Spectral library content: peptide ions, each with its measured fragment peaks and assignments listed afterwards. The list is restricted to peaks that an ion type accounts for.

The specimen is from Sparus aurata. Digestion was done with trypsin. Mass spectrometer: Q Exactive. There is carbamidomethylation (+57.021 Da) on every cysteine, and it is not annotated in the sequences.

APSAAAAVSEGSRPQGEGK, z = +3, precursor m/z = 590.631
129.102	47	y1-H2O
130.086	22	y1-NH3
131.081	13	int SA-CO
141.102	66	a2
147.113	36	y1
157.097	15	int PS-CO
159.076	17	int SA
167.081	20	int PS-H2O
169.097	54	b2
185.092	30	int PS
204.134	44	y2
212.102	14	int SAA-H2O
214.118	27	int AAA
230.113	27	int SAA
238.118	41	b3-H2O
256.129	51	b3
283.140	22	int PQG
301.150	13	int SAAA
309.154	14	b4-H2O
327.166	31	b4
370.208	12	a5
372.187	19	y4-H2O
380.192	15	b5-H2O
390.197	17	y4
398.203	20	b5
458.234	12	y9^2
566.272	24	y11^2
615.308	23	y6
615.805	25	y12^2
616.309	27	y12^2 iso1
651.326	16	y13^2
651.827	22	y13^2 iso1
686.841	36	y14^2
722.361	30	y15^2
757.880	26	y16^2
758.379	28	y16^2 iso1
801.397	31	y17^2
915.463	27	y9
1044.501	28	y10
1131.536	100	y11
1230.603	20	y12
Match probability: 0.99